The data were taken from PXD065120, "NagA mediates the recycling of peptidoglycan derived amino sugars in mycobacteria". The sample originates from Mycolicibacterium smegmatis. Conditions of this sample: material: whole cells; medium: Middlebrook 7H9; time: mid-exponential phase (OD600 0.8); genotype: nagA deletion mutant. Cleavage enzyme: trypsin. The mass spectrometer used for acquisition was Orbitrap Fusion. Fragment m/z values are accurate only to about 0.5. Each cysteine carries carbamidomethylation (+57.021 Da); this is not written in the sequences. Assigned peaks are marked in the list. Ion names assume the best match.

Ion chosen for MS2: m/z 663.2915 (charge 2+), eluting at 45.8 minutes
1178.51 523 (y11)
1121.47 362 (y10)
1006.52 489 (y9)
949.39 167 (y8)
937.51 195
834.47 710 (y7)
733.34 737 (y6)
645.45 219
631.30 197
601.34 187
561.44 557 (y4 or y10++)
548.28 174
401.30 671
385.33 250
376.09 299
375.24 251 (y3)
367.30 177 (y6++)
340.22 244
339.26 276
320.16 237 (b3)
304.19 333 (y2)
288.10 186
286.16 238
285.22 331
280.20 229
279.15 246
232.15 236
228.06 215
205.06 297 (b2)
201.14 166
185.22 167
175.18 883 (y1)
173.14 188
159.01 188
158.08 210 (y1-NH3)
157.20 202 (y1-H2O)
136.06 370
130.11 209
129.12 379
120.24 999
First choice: FGDGDTATWAER
Confidence in the match: confident
Formula: C57H80N16O21
Error: +0.0 ppm
Share of listed intensity explained: 46%
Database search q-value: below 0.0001
Protein: Formiminoglutamate deiminase (hutF, A0QRN5)
Location: 173-184
Protein's organism: Mycolicibacterium smegmatis